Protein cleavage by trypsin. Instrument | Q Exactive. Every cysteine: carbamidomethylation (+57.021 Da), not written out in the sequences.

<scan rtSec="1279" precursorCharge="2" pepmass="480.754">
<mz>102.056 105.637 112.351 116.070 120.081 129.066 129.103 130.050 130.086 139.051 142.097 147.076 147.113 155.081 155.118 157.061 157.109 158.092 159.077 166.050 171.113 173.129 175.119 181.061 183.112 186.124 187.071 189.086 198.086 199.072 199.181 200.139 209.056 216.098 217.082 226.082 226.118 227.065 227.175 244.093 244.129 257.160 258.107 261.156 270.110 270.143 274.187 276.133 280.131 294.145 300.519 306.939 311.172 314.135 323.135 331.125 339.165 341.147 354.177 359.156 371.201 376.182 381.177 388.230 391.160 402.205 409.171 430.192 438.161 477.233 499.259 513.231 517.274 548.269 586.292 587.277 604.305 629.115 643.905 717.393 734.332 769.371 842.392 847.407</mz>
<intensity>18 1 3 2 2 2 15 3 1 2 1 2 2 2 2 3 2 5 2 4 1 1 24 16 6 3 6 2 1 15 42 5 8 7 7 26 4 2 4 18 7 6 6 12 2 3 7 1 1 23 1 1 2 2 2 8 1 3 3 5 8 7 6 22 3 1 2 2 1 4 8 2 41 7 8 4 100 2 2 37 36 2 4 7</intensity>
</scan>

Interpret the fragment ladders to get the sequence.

Converting the precursor at m/z 480.754 (2+) to neutral mass gives 959.493 Da.

With water plus a proton (19.018) as the starting point, the y ladder from the C-terminus reads:
y1 147.113: +128.095 = K
y2 261.156: +114.043 = N
y3 376.182: +115.026 = D
y4 477.233: +101.051 = T
y5 548.269: +71.036 = A
y(n) 734.332: +186.063 = a gap that could be W, or A + D, or E + G
y(n) 847.407: +113.075 = L/I
The gap from the last y ion to the whole peptide (MH+) is 113.09, which corresponds to L/I

These singly charged ions give only part of the sequence: LL[gap 186.063]ATDNK. Any L could be I.

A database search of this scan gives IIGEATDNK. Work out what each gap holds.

GE accounts for the 186.063 gap (calc. 186.064).
Calculated mass 959.492 Da; observed 959.493 Da.

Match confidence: near certain
Assigned peaks:
ion	m/z
a2	199.181
y7	734.332
Imm-E	102.056
y1-H2O	129.103
y2	261.156
internal TDN	331.125
y2-NH3	244.129
y8	847.407
y3	376.182
y5	548.269
internal GEA	258.107
y3-NH3	359.156
y4	477.233
b2	227.175
y1	147.113
y1-NH3	130.086
y6^2	339.165
Likely also present: ENLSENVR, charge 2, m/z 480.74; its peaks: y1 175.119, b2 244.093, y2 274.187, y3 388.230, y4 517.274, y5 604.305, y6 717.393